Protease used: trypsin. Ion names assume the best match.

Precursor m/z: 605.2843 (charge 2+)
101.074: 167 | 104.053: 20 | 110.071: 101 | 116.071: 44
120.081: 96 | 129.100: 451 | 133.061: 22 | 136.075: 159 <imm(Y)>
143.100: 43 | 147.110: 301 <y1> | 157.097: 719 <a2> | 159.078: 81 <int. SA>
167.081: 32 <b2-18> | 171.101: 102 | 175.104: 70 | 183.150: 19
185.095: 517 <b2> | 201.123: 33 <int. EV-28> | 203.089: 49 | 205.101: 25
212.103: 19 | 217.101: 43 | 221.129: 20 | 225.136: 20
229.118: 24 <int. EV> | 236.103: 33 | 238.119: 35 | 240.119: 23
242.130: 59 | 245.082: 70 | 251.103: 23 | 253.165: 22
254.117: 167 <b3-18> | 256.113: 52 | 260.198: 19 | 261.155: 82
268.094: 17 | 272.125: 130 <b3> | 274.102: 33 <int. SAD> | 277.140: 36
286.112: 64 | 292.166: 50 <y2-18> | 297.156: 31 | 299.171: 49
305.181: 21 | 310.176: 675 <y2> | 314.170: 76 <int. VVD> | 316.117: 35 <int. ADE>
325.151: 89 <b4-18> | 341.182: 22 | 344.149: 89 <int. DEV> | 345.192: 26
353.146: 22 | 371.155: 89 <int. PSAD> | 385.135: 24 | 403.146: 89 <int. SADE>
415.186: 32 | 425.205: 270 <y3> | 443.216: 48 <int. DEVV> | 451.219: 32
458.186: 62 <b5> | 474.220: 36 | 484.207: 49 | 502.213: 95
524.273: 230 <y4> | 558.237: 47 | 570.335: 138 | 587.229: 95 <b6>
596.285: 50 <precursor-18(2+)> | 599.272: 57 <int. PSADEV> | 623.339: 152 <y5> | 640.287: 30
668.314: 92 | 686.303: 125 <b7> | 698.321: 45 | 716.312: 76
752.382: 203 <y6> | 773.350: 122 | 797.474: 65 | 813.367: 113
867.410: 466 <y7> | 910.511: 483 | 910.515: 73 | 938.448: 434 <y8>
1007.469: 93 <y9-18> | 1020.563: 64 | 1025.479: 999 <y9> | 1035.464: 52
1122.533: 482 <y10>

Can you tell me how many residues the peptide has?
A total of 11 residues.

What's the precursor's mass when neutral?
1208.554 Da, found by subtracting 1.00728 from the m/z and multiplying the difference by 2.

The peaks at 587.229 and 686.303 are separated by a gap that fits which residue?
The residue matching the gap of 99.074 is valine (V), residue mass 99.068.

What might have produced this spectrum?
SPSADEVVDYK
Reliability: confident, 99%
Could also be: none found

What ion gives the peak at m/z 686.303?
Ion: b7. m/z: 686.303. Corresponds to the first 7 residues (SPSADEV), charge 1+.

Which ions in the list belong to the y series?
y1, y2, y3, y4, y5, y6, y7, y8, y9 and y10.

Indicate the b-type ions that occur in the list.
b2, b3, b5, b6 and b7.